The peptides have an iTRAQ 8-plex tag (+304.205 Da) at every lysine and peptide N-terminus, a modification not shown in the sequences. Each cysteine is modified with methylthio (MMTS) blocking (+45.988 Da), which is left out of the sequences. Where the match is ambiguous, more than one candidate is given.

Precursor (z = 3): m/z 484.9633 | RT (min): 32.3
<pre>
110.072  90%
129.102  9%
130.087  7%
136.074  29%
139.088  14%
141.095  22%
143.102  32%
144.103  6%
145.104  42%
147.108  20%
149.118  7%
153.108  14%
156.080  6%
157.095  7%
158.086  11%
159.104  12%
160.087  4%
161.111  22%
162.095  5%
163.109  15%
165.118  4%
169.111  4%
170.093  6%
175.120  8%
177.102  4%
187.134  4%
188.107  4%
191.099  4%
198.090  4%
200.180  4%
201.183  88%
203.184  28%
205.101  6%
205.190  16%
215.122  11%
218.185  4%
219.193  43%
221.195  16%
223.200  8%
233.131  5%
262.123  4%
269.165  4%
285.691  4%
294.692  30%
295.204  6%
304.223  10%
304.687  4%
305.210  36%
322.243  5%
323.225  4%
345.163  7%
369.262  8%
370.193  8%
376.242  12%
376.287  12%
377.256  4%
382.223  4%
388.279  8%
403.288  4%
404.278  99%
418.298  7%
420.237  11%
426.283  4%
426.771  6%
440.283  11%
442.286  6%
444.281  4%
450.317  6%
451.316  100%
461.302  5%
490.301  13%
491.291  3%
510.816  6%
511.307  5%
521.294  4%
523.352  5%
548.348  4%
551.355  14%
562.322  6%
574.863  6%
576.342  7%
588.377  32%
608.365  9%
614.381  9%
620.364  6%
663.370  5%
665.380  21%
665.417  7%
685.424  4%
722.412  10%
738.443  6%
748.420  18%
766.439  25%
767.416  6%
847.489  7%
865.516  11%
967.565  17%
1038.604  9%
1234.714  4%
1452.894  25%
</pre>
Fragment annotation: y(1) (451.316) | y(2) (588.377) | y(2) 2+ (294.692) | b(1) (404.278) | b(2) (551.355) | b(3) (608.365) | b(4) (665.380) | b(5) (766.439) | b(6) (865.516) | b(5)-H2O (748.420) | b(6)-H2O (847.489) | a(1) (376.287) | a(2) (523.352) | a(5) (738.443) | imm. H (110.072) | cleaved tag (305.210)
Candidates, best first:
  VFGGTVHK - very strong
Elemental formula: C53[13C]14H109N17[15N]2O16
Protein: GMP synthase [glutamine-hydrolyzing] (GMPS, P49915)
Protein positions: 113-120
Precursor neutral mass: 1451.868 Da

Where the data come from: The sample analysed here came from Homo sapiens. Recorded for this sample: strain: Calu-3; material: cells. Enzymatic digestion was performed using trypsin. The measurements were made on TripleTOF 5600.